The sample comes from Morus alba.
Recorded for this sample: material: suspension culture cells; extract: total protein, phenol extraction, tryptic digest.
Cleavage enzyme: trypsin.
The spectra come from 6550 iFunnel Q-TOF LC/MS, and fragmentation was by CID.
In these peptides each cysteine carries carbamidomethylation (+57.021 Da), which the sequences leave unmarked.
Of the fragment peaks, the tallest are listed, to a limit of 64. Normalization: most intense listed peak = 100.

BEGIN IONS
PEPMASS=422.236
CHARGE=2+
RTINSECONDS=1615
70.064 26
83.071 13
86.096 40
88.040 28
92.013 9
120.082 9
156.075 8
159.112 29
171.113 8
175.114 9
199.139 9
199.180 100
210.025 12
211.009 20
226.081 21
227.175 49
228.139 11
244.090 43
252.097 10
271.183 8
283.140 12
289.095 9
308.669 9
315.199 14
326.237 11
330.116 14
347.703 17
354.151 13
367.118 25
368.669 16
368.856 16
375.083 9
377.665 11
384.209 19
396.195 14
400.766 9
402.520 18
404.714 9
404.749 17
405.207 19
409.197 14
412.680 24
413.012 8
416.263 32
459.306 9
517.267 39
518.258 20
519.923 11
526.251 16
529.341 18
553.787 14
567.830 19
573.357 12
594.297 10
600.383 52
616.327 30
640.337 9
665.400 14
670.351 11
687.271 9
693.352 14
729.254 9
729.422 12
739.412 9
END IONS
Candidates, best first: {"NEALQLR": "high, 90%"}
Molecular formula: C35H62N12O12; Theoretical neutral mass: 842.4610 Da; Bonds covered: 4 of 6; Order not shown by the fragments: Q5-R7
Interpreted peaks: 600.383 [y5+]; 244.090 [b2+]; 86.096 [immonium L/I]; 416.263 [y3+]; 226.081 [b2-H2O+]; 529.341 [y4+]; 729.422 [y6+]